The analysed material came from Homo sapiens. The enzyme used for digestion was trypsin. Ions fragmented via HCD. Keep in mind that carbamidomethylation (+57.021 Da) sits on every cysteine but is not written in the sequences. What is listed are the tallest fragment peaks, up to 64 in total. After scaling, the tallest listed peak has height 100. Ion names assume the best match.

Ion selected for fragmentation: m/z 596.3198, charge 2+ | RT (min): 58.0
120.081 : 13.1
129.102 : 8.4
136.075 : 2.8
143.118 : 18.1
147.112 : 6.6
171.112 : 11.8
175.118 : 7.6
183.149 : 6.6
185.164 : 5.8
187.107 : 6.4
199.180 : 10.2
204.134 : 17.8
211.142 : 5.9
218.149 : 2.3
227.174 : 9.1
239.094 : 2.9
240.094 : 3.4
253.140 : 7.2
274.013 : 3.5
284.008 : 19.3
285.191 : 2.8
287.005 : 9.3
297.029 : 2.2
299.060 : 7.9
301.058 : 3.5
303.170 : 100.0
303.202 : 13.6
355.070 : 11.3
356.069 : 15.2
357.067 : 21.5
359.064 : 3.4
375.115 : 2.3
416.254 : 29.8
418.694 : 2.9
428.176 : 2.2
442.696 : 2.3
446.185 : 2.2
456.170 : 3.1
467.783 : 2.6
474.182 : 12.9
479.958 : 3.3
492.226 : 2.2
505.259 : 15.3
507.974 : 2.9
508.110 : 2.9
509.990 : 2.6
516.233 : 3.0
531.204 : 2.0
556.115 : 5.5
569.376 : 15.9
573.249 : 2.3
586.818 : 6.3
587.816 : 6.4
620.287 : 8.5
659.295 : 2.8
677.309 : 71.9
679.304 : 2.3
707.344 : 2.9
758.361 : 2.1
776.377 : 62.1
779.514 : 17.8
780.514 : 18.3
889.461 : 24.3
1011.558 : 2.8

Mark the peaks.
- b(2), 303.170
- y(7), 677.309
- y(8), 776.377
- b(3), 416.254
- y(9), 889.461
- y(2), 204.134
- y(5), 505.259
- y(3), 303.202
- immonium F, 120.081
- internal-LL-CO, 199.180
- internal-LL, 227.174
- y(6), 620.287
- y(1)-H2O, 129.102
- y(1), 147.112
- y(2)-NH3, 187.107
- y(3)-H2O, 285.191
- y(7)-H2O, 659.295
- internal-GDSD, 375.115
- y(8)-H2O, 758.361

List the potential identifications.
[+42.0106]-FLLVGDSDVGK
How sure: high
Other contenders: none close